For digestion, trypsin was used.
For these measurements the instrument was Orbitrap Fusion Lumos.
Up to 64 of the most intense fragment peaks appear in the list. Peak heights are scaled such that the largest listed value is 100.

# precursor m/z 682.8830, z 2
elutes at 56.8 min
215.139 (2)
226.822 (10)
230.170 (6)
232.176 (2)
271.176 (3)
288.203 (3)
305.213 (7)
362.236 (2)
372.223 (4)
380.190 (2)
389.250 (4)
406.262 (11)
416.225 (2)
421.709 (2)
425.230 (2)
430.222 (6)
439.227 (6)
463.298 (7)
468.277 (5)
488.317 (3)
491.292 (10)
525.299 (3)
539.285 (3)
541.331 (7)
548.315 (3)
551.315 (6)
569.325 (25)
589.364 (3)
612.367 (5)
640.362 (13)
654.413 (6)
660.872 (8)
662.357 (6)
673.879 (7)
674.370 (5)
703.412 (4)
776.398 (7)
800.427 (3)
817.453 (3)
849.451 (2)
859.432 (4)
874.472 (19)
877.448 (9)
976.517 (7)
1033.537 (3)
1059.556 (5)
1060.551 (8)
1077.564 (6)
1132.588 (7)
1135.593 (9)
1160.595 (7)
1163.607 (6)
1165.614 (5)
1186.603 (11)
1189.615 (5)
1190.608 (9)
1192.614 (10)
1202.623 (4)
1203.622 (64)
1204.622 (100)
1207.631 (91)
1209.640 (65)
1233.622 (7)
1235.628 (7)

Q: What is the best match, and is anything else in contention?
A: (tmtpro)-WGNNTVTIR [high]

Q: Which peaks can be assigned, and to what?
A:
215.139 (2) ?
226.822 (10) ?
230.170 (6) ?
232.176 (2) ?
271.176 (3) y(2)-NH3
288.203 (3) y(2)
305.213 (7) tag ion
362.236 (2) ?
372.223 (4) y(3)-NH3
380.190 (2) ?
389.250 (4) y(3)
406.262 (11) ?
416.225 (2) ?
421.709 (2) ?
425.230 (2) ?
430.222 (6) ?
439.227 (6) ?
463.298 (7) a(1)
468.277 (5) ?
488.317 (3) y(4)
491.292 (10) b(1)
525.299 (3) ?
539.285 (3) ?
541.331 (7) ?
548.315 (3) b(2)
551.315 (6) ?
569.325 (25) ?
589.364 (3) y(5)
612.367 (5) ?
640.362 (13) ?
654.413 (6) ?
660.872 (8) ?
662.357 (6) b(3)
673.879 (7) precursor-H2O^2+
674.370 (5) precursor-NH3^2+
703.412 (4) y(6)
776.398 (7) b(4)
800.427 (3) y(7)-NH3
817.453 (3) y(7)
849.451 (2) a(5)
859.432 (4) b(5)-H2O
874.472 (19) y(8)
877.448 (9) b(5)
976.517 (7) b(6)
1033.537 (3) ?
1059.556 (5) b(7)-H2O
1060.551 (8) ?
1077.564 (6) b(7)
1132.588 (7) ?
1135.593 (9) ?
1160.595 (7) ?
1163.607 (6) ?
1165.614 (5) ?
1186.603 (11) ?
1189.615 (5) ?
1190.608 (9) ?
1192.614 (10) ?
1202.623 (4) ?
1203.622 (64) ?
1204.622 (100) ?
1207.631 (91) ?
1209.640 (65) ?
1233.622 (7) ?
1235.628 (7) ?

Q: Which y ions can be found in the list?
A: y2, y3, y4, y5, y6, y7 and y8.

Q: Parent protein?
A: Uncharacterized protein (Bd3774, Q6MGZ1), residues 231 to 239.

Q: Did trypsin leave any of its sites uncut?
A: No missed cleavages.